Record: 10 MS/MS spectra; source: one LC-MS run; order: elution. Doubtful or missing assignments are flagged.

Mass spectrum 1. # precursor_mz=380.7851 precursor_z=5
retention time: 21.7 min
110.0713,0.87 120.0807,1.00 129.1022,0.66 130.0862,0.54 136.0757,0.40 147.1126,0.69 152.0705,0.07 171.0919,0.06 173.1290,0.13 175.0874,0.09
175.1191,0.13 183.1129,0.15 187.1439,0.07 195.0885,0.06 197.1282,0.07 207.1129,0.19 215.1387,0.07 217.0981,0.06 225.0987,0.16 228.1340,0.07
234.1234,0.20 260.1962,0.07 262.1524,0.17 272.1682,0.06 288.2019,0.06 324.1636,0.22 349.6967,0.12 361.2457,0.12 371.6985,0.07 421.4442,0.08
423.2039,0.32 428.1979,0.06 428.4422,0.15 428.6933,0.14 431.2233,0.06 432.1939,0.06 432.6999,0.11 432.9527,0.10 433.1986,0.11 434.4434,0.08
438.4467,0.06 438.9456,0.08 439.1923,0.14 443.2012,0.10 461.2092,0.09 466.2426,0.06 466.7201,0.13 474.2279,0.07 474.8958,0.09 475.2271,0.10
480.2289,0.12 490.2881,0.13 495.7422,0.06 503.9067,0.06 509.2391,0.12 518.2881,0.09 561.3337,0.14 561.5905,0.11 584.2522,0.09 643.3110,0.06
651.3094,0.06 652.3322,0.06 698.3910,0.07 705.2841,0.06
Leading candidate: LNFSHGTH[Oxidation]EYHAETIK
Confidence: 0.35
Next best: LNFSH[Oxidation]GTHEYHAETIK [0.35]
The peaks do not settle the modification site.
Peak identities for the first candidate: 110.07 -> imm H; 120.08 -> imm F; 129.10 -> y1-H2O; 130.09 -> y1-NH3; 136.08 -> imm Y; 147.11 -> y1; 187.14 -> internal TI-CO; 195.09 -> internal HG; 197.13 -> internal TI-H2O; 215.14 -> internal TI; 225.10 -> internal SH; 228.13 -> b2; 260.20 -> y2; 349.70 -> y6²⁺; 361.25 -> y3; 431.22 -> y7²⁺; 439.19 -> internal HAET; 480.23 -> y12³⁺; 490.29 -> y4; 495.74 -> y8²⁺; 509.24 -> y13³⁺; 561.33 -> y5; 651.31 -> y11²⁺; 698.39 -> y6

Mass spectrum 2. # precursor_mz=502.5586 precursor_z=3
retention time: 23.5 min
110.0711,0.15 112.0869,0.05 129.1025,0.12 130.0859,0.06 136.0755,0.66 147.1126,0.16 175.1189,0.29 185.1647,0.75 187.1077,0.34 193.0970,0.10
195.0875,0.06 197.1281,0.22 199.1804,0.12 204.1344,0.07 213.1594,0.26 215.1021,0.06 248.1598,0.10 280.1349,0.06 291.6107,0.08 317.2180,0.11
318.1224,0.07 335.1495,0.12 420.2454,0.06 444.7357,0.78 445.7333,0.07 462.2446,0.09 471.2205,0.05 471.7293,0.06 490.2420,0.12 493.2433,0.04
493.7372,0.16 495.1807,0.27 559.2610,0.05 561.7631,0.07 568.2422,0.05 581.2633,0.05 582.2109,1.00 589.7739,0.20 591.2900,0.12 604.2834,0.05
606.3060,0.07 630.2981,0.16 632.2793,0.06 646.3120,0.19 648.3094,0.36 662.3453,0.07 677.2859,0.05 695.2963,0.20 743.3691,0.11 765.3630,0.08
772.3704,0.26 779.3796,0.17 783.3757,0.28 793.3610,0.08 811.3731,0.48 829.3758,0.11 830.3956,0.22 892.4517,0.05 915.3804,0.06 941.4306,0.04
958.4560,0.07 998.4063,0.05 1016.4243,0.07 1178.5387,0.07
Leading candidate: ELAGHT[Dehydrated]GYLSC[Carbamidomethyl]C[Carbamidomethyl]R
Confidence: 0.85
Peak identities: 110.07 -> imm H; 112.09 -> imm R-NH3; 136.08 -> imm Y; 175.12 -> y1; 195.09 -> internal GH; 291.61 -> y4²⁺; 318.12 -> y2-NH3; 335.15 -> y2; 490.24 -> b5-H2O; 495.18 -> y3; 568.24 -> y9²⁺; 582.21 -> y4; 591.29 -> b6; 630.30 -> b7-H2O; 648.31 -> b7; 677.29 -> y5-H2O; 695.30 -> y5; 783.38 -> a8; 793.36 -> b8-H2O; 811.37 -> b8; 915.38 -> y7

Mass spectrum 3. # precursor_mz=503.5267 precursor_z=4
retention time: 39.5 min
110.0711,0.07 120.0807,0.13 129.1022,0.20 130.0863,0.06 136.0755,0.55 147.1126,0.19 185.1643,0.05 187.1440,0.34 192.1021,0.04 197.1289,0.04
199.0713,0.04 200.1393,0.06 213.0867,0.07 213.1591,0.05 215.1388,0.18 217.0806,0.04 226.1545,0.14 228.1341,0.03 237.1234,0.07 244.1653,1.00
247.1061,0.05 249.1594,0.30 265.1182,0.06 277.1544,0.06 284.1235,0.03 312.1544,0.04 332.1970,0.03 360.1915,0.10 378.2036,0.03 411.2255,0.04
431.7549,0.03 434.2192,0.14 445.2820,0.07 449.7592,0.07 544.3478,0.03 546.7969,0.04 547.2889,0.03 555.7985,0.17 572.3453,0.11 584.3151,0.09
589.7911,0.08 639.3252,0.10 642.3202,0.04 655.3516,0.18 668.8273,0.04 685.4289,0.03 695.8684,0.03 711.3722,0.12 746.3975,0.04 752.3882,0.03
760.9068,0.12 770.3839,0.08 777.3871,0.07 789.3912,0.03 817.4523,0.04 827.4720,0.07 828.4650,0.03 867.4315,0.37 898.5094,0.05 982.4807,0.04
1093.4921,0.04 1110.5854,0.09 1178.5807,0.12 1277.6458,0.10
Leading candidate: LYTLVLT[Dehydrated]DPDAPSRKDPK
Confidence: 0.60
Next best: LYTLVLTD[Dehydrated]PDAPSRKDPK [0.25]
The peaks do not settle the modification site.
Peak identities for the first candidate: 129.10 -> y1-H2O; 130.09 -> y1-NH3; 136.08 -> imm Y; 147.11 -> y1; 185.16 -> internal LV-CO; 187.14 -> internal TL-CO; 197.13 -> internal LT[Dehydrated]; 199.07 -> internal T[Dehydrated]D; 213.09 -> internal DP; 213.16 -> internal LV; 215.14 -> internal TL; 226.15 -> y2-H2O; 237.12 -> internal YT-CO; 244.17 -> y2; 247.11 -> internal YT-H2O; 249.16 -> a2; 265.12 -> internal YT; 277.15 -> b2; 284.12 -> internal PDA; 312.15 -> internal LT[Dehydrated]D; 360.19 -> b3-H2O; 378.20 -> b3; 411.23 -> internal VLT[Dehydrated]D; 449.76 -> y8²⁺; 546.80 -> y10-H2O²⁺; 547.29 -> y10-NH3²⁺; 555.80 -> y10²⁺; 572.35 -> b5-H2O; 584.32 -> internal PSRKD; 685.43 -> b6-H2O; 711.37 -> y13²⁺; 752.39 -> y14-NH3²⁺; 760.91 -> y14²⁺; 817.45 -> y15²⁺; 827.47 -> y7; 898.51 -> y8; 1110.59 -> y10

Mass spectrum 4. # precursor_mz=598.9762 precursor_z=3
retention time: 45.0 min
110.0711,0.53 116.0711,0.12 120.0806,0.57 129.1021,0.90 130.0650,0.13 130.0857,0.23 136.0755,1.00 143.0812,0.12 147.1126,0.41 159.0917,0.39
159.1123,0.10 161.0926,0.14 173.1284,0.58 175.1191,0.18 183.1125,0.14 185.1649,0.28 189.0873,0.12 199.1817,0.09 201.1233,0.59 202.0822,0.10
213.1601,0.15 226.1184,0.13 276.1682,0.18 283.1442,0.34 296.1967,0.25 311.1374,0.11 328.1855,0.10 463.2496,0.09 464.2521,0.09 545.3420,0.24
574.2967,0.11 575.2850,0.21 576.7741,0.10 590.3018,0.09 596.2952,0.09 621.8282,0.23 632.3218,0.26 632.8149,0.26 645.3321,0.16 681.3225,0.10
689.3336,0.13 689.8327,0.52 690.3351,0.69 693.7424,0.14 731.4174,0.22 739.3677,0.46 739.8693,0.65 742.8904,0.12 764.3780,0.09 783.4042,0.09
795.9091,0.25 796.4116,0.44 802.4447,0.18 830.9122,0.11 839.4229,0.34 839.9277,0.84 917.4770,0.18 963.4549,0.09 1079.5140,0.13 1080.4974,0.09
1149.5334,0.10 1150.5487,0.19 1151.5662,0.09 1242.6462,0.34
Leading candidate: YFNKPDIDAWELRK
Confidence: 0.99
Peak identities: 120.08 -> imm F; 129.10 -> y1-H2O; 130.09 -> y1-NH3; 136.08 -> imm Y; 147.11 -> y1; 159.09 -> imm W; 283.14 -> a2; 311.14 -> b2; 545.34 -> y4; 621.83 -> y10²⁺; 632.32 -> b5-H2O; 681.32 -> b11-H2O²⁺; 731.42 -> y5; 742.89 -> y12²⁺; 802.44 -> y6; 917.48 -> y7; 1242.65 -> y10

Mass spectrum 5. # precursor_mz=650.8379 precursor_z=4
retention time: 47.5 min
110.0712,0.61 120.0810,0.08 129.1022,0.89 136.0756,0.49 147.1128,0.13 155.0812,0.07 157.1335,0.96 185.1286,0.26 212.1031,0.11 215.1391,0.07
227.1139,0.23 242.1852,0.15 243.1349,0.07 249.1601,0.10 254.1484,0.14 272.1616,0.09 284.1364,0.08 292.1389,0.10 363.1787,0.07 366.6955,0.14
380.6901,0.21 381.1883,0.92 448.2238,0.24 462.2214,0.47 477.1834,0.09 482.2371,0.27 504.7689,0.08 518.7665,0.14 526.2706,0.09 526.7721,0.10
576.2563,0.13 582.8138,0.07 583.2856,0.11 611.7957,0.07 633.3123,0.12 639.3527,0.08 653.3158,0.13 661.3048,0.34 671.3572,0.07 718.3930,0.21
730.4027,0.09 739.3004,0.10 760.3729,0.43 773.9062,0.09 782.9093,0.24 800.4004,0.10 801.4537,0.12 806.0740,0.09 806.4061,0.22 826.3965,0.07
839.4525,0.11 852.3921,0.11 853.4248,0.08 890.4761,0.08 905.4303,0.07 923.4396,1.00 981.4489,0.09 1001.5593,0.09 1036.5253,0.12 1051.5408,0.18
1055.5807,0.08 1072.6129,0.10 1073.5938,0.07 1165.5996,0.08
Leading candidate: ALSDHHVYLEGTLLKPNMVTPGHA
Confidence: 0.99
Peak identities: 110.07 -> imm H; 136.08 -> imm Y; 155.08 -> internal PG; 157.13 -> a2; 185.13 -> b2; 212.10 -> internal PN; 215.14 -> internal TL; 227.11 -> y2; 242.19 -> internal LK; 243.13 -> internal LE; 254.15 -> b3-H2O; 272.16 -> b3; 284.14 -> y3; 292.14 -> internal PGH; 363.18 -> y4-H2O; 380.69 -> b7²⁺; 381.19 -> y4; 462.22 -> b8²⁺; 477.18 -> internal SDHH; 482.24 -> y5; 518.77 -> b9²⁺; 526.27 -> y10²⁺; 526.77 -> y10²⁺ M+1; 582.81 -> y11²⁺; 583.29 -> b10²⁺; 611.80 -> b11²⁺; 633.31 -> a6; 639.35 -> y12²⁺; 653.32 -> b12-H2O²⁺; 661.30 -> b6; 718.39 -> y14²⁺; 760.37 -> b7; 773.91 -> y15-H2O²⁺; 782.91 -> y15²⁺; 806.07 -> y22³⁺; 806.41 -> y22³⁺ M+1; 826.40 -> y8; 839.45 -> b15²⁺; 905.43 -> b8-H2O; 923.44 -> b8; 1036.53 -> b9; 1051.54 -> y10

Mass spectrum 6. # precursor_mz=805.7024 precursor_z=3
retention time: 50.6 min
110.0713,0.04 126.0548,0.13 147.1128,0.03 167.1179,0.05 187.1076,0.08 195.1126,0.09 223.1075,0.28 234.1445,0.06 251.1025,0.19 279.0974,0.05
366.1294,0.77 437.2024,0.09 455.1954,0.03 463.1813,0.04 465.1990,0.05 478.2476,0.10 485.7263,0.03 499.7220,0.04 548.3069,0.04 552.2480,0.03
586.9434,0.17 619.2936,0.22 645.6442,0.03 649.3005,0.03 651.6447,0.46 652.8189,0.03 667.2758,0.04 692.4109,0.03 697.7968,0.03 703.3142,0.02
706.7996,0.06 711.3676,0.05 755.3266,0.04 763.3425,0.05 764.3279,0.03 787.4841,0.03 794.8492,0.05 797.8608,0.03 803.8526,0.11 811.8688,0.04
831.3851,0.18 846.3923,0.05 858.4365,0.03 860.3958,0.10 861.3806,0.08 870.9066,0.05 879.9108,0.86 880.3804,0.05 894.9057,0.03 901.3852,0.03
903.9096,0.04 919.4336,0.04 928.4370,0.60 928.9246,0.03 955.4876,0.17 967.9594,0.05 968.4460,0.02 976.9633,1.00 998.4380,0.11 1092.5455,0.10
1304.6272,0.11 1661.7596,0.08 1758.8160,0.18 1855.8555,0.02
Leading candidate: SYDVP[Oxidation]PPPME[Dehydrated]PDHPFYSNISK
Confidence: 0.85
Next best: SYDVPP[Oxidation]PPME[Dehydrated]PDHPFYSNISK [0.05]
The peaks do not settle the modification site.
Peak identities for the first candidate: 110.07 -> imm H; 147.11 -> y1; 223.11 -> a2; 234.14 -> y2; 251.10 -> b2; 366.13 -> b3; 437.20 -> a4; 465.20 -> b4; 478.25 -> y8²⁺; 548.31 -> y5; 652.82 -> y11²⁺; 711.37 -> y6; 858.44 -> y7; 870.91 -> y15²⁺; 919.43 -> y16²⁺; 955.49 -> y8; 1092.55 -> y9; 1304.63 -> y11

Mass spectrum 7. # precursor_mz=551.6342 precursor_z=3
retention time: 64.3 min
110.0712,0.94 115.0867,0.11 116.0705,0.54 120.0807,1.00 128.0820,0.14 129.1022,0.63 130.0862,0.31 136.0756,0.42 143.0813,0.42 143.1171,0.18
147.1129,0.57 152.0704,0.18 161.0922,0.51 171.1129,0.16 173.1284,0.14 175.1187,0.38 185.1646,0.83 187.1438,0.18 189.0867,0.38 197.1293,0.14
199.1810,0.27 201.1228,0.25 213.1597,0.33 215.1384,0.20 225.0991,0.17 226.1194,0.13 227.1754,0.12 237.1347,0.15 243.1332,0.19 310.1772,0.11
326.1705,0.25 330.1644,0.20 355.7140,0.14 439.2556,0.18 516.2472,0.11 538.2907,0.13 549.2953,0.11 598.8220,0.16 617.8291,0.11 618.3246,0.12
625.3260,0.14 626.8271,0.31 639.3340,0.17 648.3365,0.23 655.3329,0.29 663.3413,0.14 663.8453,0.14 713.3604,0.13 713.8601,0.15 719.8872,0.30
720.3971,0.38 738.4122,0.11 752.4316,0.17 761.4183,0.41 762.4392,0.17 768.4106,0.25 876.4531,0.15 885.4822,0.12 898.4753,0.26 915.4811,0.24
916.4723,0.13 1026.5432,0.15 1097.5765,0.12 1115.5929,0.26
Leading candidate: not identified

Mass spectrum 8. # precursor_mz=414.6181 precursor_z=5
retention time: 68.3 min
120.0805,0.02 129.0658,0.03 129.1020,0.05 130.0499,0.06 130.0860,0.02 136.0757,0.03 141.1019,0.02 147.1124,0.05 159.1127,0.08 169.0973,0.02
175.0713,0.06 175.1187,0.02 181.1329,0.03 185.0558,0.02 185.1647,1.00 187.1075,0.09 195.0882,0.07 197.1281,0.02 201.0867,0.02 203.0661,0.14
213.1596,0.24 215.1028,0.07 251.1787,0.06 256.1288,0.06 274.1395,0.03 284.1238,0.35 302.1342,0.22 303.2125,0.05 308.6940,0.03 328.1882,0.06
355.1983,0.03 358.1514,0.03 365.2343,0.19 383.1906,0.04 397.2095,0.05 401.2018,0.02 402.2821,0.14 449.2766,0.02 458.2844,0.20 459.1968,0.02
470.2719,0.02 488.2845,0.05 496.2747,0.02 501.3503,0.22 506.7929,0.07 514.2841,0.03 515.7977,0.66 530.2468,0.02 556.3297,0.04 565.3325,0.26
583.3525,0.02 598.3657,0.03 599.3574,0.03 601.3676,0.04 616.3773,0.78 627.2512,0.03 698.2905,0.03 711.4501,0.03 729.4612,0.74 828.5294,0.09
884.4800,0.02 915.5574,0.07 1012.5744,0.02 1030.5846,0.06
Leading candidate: not identified

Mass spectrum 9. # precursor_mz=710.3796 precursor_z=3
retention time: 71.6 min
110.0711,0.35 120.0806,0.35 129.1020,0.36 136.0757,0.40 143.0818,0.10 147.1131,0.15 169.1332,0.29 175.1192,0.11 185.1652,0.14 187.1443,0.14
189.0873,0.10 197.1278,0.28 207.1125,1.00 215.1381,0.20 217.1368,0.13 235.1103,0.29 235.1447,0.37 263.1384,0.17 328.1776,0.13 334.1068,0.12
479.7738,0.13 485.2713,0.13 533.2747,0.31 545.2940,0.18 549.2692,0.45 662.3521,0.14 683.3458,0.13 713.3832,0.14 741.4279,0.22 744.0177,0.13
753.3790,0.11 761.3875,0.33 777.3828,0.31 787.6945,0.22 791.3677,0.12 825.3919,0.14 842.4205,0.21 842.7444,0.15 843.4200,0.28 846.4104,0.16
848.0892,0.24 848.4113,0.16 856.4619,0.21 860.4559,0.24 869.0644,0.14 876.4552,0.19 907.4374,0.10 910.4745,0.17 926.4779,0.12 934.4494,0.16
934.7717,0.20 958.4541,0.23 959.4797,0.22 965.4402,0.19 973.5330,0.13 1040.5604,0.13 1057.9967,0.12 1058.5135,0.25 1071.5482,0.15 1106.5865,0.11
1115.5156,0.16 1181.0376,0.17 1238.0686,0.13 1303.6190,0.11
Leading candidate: unassigned

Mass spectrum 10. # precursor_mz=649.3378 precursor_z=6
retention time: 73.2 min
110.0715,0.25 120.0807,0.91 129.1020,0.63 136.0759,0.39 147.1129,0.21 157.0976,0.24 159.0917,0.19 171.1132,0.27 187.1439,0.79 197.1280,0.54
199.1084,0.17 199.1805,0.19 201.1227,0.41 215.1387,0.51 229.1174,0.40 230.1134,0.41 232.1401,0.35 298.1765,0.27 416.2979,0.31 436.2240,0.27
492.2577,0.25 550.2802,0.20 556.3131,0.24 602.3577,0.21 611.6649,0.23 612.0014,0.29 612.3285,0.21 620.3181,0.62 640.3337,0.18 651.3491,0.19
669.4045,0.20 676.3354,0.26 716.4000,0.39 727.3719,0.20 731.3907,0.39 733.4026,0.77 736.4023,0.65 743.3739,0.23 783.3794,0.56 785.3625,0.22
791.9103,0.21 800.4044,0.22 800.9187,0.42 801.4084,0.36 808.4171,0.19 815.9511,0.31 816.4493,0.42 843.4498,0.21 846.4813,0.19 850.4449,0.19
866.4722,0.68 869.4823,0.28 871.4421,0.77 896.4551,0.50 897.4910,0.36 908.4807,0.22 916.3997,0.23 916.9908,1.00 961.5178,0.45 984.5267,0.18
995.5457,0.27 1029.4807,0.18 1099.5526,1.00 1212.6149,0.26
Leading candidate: LTTPTYGDLNHLVSATMSGVTTCLRFPGQLNADLRK
Confidence: 0.90
Peak identities: 110.07 -> imm H; 120.08 -> imm F; 129.10 -> y1-H2O; 136.08 -> imm Y; 147.11 -> y1; 187.14 -> a2; 197.13 -> b2-H2O; 215.14 -> b2; 298.18 -> b3-H2O; 416.30 -> y3; 556.31 -> y10²⁺; 602.36 -> y5; 611.66 -> y16³⁺; 612.00 -> y16³⁺ M+1; 716.40 -> y6; 815.95 -> y14²⁺; 816.45 -> y14²⁺ M+1; 866.47 -> y15²⁺; 908.48 -> y16-NH3²⁺; 916.99 -> y16²⁺

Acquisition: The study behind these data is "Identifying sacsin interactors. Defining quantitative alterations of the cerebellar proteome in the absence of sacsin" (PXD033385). Species listed for the study: Homo sapiens and Mus musculus. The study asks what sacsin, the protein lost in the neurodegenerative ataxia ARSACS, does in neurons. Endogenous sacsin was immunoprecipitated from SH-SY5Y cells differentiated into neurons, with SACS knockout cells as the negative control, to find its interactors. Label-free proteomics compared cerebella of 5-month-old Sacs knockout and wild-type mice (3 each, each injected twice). Conditions of this sample: strain: C57BL/6; material: cerebellum; genotype: Sacs knockout; extract: whole tissue lysate (8 M urea); method: Orbitrap Exploris 480. Cleavage enzyme: trypsin. Spectra were acquired by HCD fragmentation.